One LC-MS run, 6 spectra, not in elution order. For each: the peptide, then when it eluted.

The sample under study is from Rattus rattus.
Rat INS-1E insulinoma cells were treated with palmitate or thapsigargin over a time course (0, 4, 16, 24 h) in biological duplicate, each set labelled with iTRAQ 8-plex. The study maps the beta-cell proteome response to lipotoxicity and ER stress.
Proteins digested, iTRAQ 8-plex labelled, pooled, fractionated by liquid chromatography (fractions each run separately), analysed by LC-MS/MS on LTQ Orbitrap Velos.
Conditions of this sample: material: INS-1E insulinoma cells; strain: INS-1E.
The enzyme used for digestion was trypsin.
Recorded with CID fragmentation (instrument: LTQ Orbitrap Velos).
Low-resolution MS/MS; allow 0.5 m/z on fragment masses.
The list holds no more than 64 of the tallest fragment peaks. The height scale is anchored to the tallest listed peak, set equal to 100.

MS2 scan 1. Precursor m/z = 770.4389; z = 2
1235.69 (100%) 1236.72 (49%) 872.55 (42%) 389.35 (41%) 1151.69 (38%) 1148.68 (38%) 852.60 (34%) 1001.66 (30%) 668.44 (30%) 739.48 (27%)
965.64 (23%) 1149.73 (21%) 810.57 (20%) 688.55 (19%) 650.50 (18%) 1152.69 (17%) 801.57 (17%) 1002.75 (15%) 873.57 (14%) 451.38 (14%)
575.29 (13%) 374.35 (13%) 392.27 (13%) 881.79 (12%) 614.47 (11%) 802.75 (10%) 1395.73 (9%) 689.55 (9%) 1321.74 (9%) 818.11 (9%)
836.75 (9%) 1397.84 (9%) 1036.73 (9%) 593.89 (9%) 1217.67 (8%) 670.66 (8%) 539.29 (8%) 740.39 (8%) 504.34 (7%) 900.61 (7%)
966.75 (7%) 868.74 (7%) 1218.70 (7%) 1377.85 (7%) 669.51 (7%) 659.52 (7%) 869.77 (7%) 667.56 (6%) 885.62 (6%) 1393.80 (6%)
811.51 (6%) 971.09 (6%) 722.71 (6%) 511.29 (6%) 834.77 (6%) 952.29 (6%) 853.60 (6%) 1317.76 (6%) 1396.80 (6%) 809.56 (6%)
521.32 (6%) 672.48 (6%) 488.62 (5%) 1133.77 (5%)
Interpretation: [iTRAQ8plex]-SFEALLADLTR
Confidence: confident
Matched peaks:
- 389.35: y3
- 392.27: b1
- 504.34: y4
- 511.29: a2
- 521.32: b2-18
- 539.29: b2
- 575.29: y5 or y10(2+)
- 650.50: b3-18
- 668.44: b3
- 669.51: b3 M+1
- 688.55: y6
- 689.55: y6 M+1
- 739.48: b4
- 740.39: b4 M+1
- 801.57: y7
- 802.75: y7 M+1
- 852.60: b5
- 853.60: b5 M+1
- 872.55: y8
- 873.57: y8 M+1
- 965.64: b6
- 966.75: b6 M+1
- 1001.66: y9
- 1002.75: y9 M+1
- 1036.73: b7
- 1133.77: b8-18
- 1148.68: y10
- 1149.73: y10 M+1
- 1151.69: b8
- 1152.69: b8 M+1
Retention time: 88.3 min

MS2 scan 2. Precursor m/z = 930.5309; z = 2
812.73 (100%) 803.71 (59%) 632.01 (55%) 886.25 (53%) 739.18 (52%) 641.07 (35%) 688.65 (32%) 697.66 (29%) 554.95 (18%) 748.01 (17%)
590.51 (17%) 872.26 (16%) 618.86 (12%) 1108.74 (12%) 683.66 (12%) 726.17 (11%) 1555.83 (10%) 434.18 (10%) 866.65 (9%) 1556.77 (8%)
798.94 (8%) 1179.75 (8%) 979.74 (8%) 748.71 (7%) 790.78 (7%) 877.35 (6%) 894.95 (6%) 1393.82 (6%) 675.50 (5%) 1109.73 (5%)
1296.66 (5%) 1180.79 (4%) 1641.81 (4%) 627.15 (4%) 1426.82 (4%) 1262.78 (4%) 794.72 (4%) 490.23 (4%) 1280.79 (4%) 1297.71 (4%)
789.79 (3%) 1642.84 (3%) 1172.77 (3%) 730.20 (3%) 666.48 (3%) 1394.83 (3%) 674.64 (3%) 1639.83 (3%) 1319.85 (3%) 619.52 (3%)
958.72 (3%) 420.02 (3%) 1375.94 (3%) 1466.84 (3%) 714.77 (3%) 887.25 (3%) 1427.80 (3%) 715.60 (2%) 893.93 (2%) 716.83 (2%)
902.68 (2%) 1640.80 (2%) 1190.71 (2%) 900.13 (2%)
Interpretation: [iTRAQ8plex]-EK[iTRAQ8plex]LEATITEFA
Confidence: confident
Matched peaks:
- 434.18: b1
- 590.51: b5(2+)
- 632.01: b6-18(2+)
- 641.07: b6(2+)
- 688.65: b7-18(2+)
- 697.66: b7(2+)
- 739.18: b8-18(2+)
- 748.01: b8(2+)
- 803.71: b9-18(2+)
- 812.73: b9(2+)
- 866.65: b2
- 886.25: b10(2+)
- 979.74: b3
- 1108.74: b4
- 1109.73: b4 M+1
- 1179.75: b5
- 1180.79: b5 M+1
- 1262.78: b6-18
- 1280.79: b6
- 1375.94: b7-18
- 1393.82: b7
- 1394.83: b7 M+1
- 1426.82: y10
- 1427.80: y10 M+1
Retention time: 74.4 min

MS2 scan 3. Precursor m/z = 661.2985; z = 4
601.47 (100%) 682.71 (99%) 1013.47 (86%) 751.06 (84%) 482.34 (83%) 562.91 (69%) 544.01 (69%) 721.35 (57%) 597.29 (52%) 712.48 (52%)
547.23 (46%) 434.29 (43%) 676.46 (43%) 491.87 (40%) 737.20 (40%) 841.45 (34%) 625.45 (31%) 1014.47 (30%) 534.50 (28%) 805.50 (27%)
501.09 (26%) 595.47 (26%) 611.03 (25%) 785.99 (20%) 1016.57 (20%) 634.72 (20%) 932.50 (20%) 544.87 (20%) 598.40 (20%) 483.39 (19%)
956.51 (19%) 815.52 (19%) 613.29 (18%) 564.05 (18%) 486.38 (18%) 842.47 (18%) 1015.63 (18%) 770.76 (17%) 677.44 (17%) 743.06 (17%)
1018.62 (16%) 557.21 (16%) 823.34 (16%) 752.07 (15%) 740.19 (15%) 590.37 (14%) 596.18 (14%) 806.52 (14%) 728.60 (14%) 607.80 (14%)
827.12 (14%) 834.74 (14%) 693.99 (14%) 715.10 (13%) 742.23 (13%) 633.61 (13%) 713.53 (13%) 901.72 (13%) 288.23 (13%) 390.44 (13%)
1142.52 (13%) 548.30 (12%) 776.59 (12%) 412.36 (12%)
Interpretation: [iTRAQ8plex]-ELEEC[Carbamidomethyl]QRNHEGDEDDGHIR
Confidence: confident
Matched peaks:
- 288.23: y2
- 434.29: b1
- 482.34: y4
- 483.39: y4 M+1
- 544.01: b10(3+)
- 597.29: y5
- 598.40: y5 M+1
- 601.47: b12(3+)
- 625.45: b7(2+)
- 676.46: b3
- 677.44: b3 M+1
- 682.71: b14(3+) or b8(2+)
- 712.48: y6
- 713.53: y6 M+1
- 721.35: b15(3+)
- 737.20: y18(3+)
- 751.06: b9(2+)
- 805.50: b4
- 806.52: b4 M+1
- 815.52: b10(2+)
- 841.45: y7
- 842.47: y7 M+1
- 901.72: b12(2+)
- 956.51: y8
- 1013.47: y9
- 1014.47: y9 M+1
- 1142.52: y10
Retention time: 28.2 min

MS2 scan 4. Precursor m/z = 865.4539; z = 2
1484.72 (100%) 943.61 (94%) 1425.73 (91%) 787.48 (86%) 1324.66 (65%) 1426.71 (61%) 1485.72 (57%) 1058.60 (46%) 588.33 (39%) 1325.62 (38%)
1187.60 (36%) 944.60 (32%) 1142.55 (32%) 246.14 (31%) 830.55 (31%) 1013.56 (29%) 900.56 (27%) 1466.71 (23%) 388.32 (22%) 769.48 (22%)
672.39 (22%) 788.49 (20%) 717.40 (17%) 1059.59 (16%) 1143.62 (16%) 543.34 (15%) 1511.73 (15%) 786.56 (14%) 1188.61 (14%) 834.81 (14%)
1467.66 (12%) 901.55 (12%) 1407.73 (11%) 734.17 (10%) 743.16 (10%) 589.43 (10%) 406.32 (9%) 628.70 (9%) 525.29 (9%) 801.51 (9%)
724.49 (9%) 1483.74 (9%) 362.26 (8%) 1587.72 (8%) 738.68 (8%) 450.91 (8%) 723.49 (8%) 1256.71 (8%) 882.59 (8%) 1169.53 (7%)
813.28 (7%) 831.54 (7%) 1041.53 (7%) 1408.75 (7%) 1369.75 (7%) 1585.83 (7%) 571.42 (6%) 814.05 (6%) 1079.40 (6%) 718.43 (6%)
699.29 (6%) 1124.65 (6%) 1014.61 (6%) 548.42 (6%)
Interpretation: [iTRAQ8plex]-THEDILENLDAR
Confidence: confident
Matched peaks:
- 246.14: y2
- 406.32: b1
- 525.29: b2-18
- 543.34: b2
- 571.42: y5-17
- 588.33: y5
- 589.43: y5 M+1
- 672.39: b3
- 699.29: y6-18
- 717.40: y6
- 718.43: y6 M+1
- 743.16: b10(2+)
- 769.48: b4-18
- 787.48: b4
- 788.49: b4 M+1
- 813.28: y7-17
- 830.55: y7
- 831.54: y7 M+1
- 882.59: b5-18
- 900.56: b5
- 901.55: b5 M+1
- 943.61: y8
- 944.60: y8 M+1
- 1013.56: b6
- 1014.61: b6 M+1
- 1041.53: y9-17
- 1058.60: y9
- 1059.59: y9 M+1
- 1124.65: b7-18
- 1142.55: b7
- 1143.62: b7 M+1
- 1169.53: y10-18
- 1187.60: y10
- 1188.61: y10 M+1
- 1256.71: b8
- 1324.66: y11
- 1325.62: y11 M+1
- 1369.75: b9
- 1466.71: b10-18
- 1467.66: b10-18 M+1
- 1484.72: b10
- 1485.72: b10 M+1
Retention time: 56.6 min

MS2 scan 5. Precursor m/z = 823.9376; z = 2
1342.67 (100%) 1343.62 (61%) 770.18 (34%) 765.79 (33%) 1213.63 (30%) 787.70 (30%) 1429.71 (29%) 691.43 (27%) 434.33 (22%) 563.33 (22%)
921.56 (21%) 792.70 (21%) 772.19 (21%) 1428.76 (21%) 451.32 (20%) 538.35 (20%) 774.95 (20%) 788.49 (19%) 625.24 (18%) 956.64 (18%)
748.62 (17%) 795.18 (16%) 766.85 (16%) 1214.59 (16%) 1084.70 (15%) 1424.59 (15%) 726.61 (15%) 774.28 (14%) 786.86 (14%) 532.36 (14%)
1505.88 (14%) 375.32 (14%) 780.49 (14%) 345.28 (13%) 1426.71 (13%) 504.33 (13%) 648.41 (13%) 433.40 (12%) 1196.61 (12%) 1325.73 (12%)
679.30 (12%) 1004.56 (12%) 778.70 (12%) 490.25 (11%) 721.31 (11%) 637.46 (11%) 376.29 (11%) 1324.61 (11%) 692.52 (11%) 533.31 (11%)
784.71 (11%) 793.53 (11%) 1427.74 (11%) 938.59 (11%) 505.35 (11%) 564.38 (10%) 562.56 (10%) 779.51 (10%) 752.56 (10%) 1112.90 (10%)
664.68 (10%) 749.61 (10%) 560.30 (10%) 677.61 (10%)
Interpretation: [iTRAQ8plex]-EEQETTSSK[iTRAQ8plex]
Confidence: confident
Matched peaks:
- 433.40: y1-18
- 434.33: b1
- 451.32: y1
- 538.35: y2
- 563.33: b2
- 564.38: b2 M+1
- 691.43: b3
- 692.52: b3 M+1
- 726.61: y4
- 921.56: b5
- 938.59: y6-18
- 956.64: y6
- 1004.56: b6-18
- 1084.70: y7
- 1196.61: b8
- 1213.63: y8
- 1214.59: y8 M+1
Retention time: 17.0 min

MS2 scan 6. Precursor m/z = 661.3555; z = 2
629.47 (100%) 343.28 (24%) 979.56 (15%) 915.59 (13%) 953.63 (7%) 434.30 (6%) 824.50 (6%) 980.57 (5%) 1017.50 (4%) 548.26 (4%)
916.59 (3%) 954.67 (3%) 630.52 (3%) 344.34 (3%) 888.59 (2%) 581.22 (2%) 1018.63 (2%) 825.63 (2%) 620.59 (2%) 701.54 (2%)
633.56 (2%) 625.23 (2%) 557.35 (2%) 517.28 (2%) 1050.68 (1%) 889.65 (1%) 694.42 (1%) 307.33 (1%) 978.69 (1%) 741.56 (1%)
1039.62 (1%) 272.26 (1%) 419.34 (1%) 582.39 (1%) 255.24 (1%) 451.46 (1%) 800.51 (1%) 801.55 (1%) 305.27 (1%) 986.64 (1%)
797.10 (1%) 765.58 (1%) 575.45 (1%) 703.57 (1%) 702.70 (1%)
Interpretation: [iTRAQ8plex]-EM[Oxidation]LAVDAPR
Confidence: confident
Matched peaks:
- 272.26: y2
- 343.28: y3
- 434.30: b1
- 581.22: b2
- 888.59: y8
- 889.65: y8 M+1
- 979.56: b6
- 980.57: b6 M+1
Retention time: 43.9 min